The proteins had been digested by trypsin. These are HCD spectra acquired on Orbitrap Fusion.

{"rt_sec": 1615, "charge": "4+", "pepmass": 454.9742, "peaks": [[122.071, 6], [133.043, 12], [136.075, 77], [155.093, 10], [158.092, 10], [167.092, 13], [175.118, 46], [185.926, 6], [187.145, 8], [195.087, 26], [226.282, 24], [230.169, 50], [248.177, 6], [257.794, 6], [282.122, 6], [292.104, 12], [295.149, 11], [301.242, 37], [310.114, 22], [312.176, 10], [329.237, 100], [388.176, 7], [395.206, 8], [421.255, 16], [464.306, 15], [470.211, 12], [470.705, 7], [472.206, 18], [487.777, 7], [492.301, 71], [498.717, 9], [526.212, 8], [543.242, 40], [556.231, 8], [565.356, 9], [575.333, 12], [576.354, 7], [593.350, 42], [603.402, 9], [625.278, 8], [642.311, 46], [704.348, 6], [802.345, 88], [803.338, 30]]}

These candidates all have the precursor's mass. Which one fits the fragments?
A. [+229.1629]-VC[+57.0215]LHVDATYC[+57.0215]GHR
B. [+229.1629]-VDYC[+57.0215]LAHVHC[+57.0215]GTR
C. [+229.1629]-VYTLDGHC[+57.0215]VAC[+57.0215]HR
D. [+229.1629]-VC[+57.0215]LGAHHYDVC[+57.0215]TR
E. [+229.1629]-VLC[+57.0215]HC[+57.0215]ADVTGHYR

Choice C, [+229.1629]-VYTLDGHC[+57.0215]VAC[+57.0215]HR. Matched b and y ions stand at 3 for A, 2 for B, 12 for C, 2 for D and 2 for E.

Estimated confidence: firm
Peak labels: 175.118 [y1 +R] | 312.176 [y2 +H] | 472.206 [y3 +C[+57.0215]] | 543.242 [y4 +A] | 642.311 [y5 +V] | 802.345 [y6 +C[+57.0215]] | 470.211 [y7²⁺ +H] | 498.717 [y8²⁺ +G] | 556.231 [y9²⁺ +D] | 329.237 [b1 +[+229.1629]-V] | 492.301 [b2 +Y] | 593.350 [b3 +T] | 158.092 [y1-NH3] | 295.149 [y2-NH3] | 526.212 [y4-NH3] | 625.278 [y5-NH3] | 575.333 [b3-H2O] | 301.242 [a1] | 464.306 [a2] | 565.356 [a3] | 167.092 [internal GH-CO] | 195.087 [internal GH] | 310.114 [internal DGH] | 133.043 [imm. C(cam)] | 136.075 [imm. Y] | 230.169 [tag ion]